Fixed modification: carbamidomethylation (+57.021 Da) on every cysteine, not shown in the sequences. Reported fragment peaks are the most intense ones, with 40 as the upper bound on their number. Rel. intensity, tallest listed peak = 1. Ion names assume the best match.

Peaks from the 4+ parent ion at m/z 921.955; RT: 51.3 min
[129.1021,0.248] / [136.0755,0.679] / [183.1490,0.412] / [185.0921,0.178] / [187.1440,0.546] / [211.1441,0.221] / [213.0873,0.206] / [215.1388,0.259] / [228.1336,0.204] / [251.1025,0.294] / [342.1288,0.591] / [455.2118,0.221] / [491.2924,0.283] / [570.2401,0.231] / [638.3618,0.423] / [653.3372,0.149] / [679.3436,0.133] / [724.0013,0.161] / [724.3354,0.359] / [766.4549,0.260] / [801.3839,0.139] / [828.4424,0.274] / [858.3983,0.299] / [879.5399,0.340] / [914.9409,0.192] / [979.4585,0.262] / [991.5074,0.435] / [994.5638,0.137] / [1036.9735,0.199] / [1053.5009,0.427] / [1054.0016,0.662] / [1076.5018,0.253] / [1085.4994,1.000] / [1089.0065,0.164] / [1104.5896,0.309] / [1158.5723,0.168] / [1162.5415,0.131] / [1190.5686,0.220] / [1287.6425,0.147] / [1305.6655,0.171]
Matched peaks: y4+ = 491.2924; y5+ +F = 638.3618; y6+ +K = 766.4549; y7+ +I = 879.5399; y8+ +D = 994.5638; y11++ +SM(ox)E = 679.3436; y14++ +DEN = 858.3983; y15++ +I = 914.9409; y16++ +E = 979.4585; y17++ +D = 1036.9735; y18++ +P = 1085.4994; y18+++ = 724.0013; y20++ +PL = 1190.5686; b2+ +TL = 215.1388; b7+ = 828.4424; b8+ +Y = 991.5074; b9+ +L = 1104.5896; b11+ +NS = 1305.6655; b11++ = 653.3372; y1-H2O+ = 129.1021; y18-CH4SO++ = 1053.5009; y18-H2O++ = 1076.5018; y20-CH4SO++ = 1158.5723; a2+ = 187.1440; internal-PL-CO = 183.1490; internal-SP = 185.0921; internal-PL = 211.1441; internal-PD = 213.0873; internal-LN = 228.1336; internal-PDE = 342.1288; internal-LPDE = 455.2118; internal-PDEID = 570.2401; imm(Y) = 136.0755; y18+++ iso1 = 724.3354; y18-CH4SO++ iso1 = 1054.0016
Proposed peptides: {"TLQKLDEYLNSPLPDEIDENSM(ox)EDIKFSTRK": "very strong, 99%"}
Mods: oxidation on M22
Formula: C159H254N40O58S
Monoisotopic mass: 3683.7876 Da
Matched intensity: 93%
Species: Homo sapiens
Observed mass: 3683.791 Da
Residues the ladder does not order: T1-L2, Q3-E7, N10-S11, P12-L13, D18-N20, S21-E23, S28-K31

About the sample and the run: Organism: Homo sapiens. The sample: clinical group: histologically normal; time: fetal; material: testis; extract: basic reversed-phase peptide fractionation; method: basic reversed-phase fractionation, LTQ Orbitrap Elite; fraction: 05. Proteolytic enzyme: trypsin. Precursors were fragmented using HCD.